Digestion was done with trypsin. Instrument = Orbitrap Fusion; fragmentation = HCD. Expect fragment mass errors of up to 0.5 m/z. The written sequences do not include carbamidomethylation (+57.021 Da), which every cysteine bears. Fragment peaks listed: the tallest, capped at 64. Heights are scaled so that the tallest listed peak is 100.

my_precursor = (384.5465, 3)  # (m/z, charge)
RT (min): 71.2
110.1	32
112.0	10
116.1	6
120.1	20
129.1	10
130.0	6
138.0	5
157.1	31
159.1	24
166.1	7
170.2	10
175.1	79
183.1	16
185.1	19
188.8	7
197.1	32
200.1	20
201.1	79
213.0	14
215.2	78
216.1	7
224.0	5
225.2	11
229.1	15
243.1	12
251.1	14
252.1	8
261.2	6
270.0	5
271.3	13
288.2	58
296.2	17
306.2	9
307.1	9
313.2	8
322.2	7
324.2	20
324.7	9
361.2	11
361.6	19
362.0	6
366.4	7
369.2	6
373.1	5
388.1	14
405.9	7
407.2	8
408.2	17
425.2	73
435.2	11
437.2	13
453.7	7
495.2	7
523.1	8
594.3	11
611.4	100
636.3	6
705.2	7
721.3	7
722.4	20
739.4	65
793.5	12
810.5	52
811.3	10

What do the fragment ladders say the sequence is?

With m/z 384.5465 and charge 3+, the precursor has a neutral mass of 1150.618 Da.

y series from the C-terminal end, starting value H2O + H+ (19.018):
y1 175.1: +156.1 = R
y2 288.2: +113.1 = L/I
y3 425.2: +137.0 = H
y4 611.4: +186.2 = W
y5 739.4: +128.0 = K/Q
y6 810.5: +71.1 = A
What is left from the last y ion to MH+: 341.1 = a gap, left open

Reading, N- to C-terminus: [341.1]A(K/Q)WHLR (unresolved stretches are given as masses). L stands for leucine or isoleucine, which have the same mass.

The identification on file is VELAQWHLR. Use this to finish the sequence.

VEL accounts for the 341.1 gap (calc. 341.195).
Calculated mass 1150.625 Da; observed 1150.618 Da.

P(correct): 99%
Peak annotations: 110.1 [immonium H], 157.1 [y1-H2O], 159.1 [immonium W], 175.1 [y1], 201.1 [a2], 229.1 [b2], 271.3 [b5^2], 288.2 [y2], 306.2 [y4^2], 324.2 [b3-H2O], 405.9 [y6^2], 407.2 [y3-H2O], 408.2 [y3-NH3], 425.2 [y3], 594.3 [y4-NH3], 611.4 [y4], 722.4 [y5-NH3], 739.4 [y5], 810.5 [y6], 811.3 [y6+i]